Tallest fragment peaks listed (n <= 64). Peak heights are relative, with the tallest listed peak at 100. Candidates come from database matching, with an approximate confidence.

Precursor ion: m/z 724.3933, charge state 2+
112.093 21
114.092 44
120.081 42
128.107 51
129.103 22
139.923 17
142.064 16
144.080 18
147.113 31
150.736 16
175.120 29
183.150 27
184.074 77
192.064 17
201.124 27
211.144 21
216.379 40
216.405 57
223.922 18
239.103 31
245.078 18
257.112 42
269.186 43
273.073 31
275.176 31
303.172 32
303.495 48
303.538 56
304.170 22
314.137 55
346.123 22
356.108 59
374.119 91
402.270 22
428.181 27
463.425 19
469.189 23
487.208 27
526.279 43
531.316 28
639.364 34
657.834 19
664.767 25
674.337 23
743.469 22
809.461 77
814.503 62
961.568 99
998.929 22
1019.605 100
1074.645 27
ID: (ac)-DDTLFALVEGVVK [80%]
Fragment assignments: y1 (147.113), y4 (402.270), y5 (531.316), y7 (743.469), y8 (814.503), y9 (961.568), y10 (1074.645), b2 (273.073), b3 (374.119), b4 (487.208), y1-H2O (129.103), b3-H2O (356.108), b4-H2O (469.189), a2 (245.078), a3 (346.123), Imm-F (120.081)

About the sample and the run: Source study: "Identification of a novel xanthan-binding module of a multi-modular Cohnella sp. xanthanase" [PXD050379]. Species of origin: Cohnella sp. Sample details: strain: 56 VKM B-36720; genome: JAZDQE000000000; material: culture supernatant (secretome); extract: in-gel tryptic digest. The protease used was trypsin. Fragmentation by HCD; spectra measured on Q Exactive HF.